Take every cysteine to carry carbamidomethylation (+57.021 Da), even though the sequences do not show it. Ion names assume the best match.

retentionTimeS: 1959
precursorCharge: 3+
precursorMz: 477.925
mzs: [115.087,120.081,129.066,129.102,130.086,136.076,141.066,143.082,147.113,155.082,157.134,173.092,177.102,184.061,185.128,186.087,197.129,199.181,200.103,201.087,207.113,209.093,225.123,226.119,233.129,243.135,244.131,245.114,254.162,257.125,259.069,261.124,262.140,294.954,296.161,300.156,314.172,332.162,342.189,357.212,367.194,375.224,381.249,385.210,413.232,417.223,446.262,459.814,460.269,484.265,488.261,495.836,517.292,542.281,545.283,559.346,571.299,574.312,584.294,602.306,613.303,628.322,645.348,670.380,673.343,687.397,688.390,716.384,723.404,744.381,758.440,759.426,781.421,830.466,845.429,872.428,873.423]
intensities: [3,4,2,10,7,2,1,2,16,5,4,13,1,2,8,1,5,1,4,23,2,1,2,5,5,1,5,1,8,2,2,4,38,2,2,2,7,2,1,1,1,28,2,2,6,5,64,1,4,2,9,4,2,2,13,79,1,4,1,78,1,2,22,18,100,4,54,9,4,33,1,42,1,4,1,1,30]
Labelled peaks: b7 673.343, y5 559.346, b6 602.306, y4 446.262, y6 688.390, y7 759.426, y2 262.140, b8 744.381, b9 873.423, y3 375.224, int. AQ(deam) 201.087, a7 645.348, y6-18 670.380, y1 147.113, b5 545.283, int. AQ(deam)-28 173.092, y1-18 129.102, b4 488.261, precursor(2+) 716.384, b2 254.162, int. LA 185.128, int. AQ(deam)L 314.172, y1-17 130.086, b3 417.223, int. PY-28 233.129, y2-18 244.131, int. LA-28 157.134, int. PY 261.124, a4 460.269, int. GAA 200.103, a6 574.312, y8 830.466, int. AA-28 115.087, Y immonium 136.076, int. AA 143.082, int. ALD 300.156, int. PYA 332.162, int. AGGA 257.125, int. AG 129.066, a5 517.292, int. AAQ(deam)L 385.210, int. AGG 186.087, a9 845.429, b6-18 584.294, y2-17 245.114, y3-18 357.212, int. Q(deam)L 243.135
Candidate peptides:
* RPYAGGAAQ(deam)LALDK (99%)
Monoisotopic mass: 1430.7518 Da
Intensity explained: 92%
Order not shown by the fragments: R1-P2

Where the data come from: Derived from Homo sapiens. Protein digestion was performed with trypsin. Ion dissociation was performed by HCD.